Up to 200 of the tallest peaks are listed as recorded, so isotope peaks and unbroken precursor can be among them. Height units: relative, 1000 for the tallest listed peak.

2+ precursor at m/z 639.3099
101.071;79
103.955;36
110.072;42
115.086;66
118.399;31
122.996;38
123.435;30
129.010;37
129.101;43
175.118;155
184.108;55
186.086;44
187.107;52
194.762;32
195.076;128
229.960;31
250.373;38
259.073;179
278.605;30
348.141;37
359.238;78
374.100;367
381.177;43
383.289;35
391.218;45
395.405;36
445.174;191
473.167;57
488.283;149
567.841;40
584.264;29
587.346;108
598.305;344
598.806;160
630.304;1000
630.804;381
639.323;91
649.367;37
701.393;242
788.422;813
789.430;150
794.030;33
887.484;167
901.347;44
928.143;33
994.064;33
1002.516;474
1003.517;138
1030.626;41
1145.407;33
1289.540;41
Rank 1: QM(ox)DVSNVEAIR
Assignment confidence: 99%
Also possible: none close
Mods: oxidation on M2 | Matched intensity: 69% | Bonds covered: 8 of 10 | Protein match: Synemin (SYNM, O15061) | Residues: 1463-1473 | Observed mass: 1276.605 Da | Stretches of unproven order: Q1-M2, A9-I10
Interpreted peaks:
a1+ 101.071
y1+ 175.118
VS internal 187.107
b2-NH3+ 259.073
y3+ 359.238
b3-NH3+ 374.100
b4-NH3+ 473.167
y4+ 488.283
y5+ 587.346
precursor-H2O++ 630.304
precursor-H2O++ isotope 630.804
y6+ 701.393
y7+ 788.422
y7+ isotope 789.430
y8+ 887.484
y9+ 1002.516
y9+ isotope 1003.517

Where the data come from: The sample was taken from Homo sapiens. Fragment ions were generated by HCD.